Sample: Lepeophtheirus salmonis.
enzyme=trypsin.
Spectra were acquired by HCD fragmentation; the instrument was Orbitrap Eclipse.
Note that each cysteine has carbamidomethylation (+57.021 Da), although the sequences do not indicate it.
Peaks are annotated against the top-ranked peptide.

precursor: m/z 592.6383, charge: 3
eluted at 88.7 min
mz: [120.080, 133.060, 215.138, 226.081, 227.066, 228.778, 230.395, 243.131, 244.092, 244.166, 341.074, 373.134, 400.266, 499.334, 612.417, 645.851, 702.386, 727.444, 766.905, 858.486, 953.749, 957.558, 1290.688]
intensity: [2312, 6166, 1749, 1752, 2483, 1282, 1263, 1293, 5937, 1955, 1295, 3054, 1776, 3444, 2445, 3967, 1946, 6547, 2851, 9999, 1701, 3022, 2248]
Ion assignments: {"244.166": "y2+", "400.266": "y3+", "499.334": "y4+", "612.417": "y5+", "727.444": "y6+", "858.486": "y7+", "957.558": "y8+", "1290.688": "y11+", "645.851": "y11++", "702.386": "y12++", "766.905": "y13++", "244.092": "b2+", "373.134": "b3+", "226.081": "b2-H2O+", "227.066": "b2-NH3+", "215.138": "int. EI-CO", "243.131": "int. EI", "120.080": "imm. F"}
Possible sequences:
1. DQEIADFVMDIVRPK (confidence 0.99)
Mods: none
Calculated monoisotopic mass: 1774.8924 Da
Precursor error: +0.4 ppm
Share of listed intensity explained: 83%
Cleavages seen: 10 of 14
Observed mass: 1774.893 Da
Residues whose order the peaks leave open: D1-Q2, A5-F7, P14-K15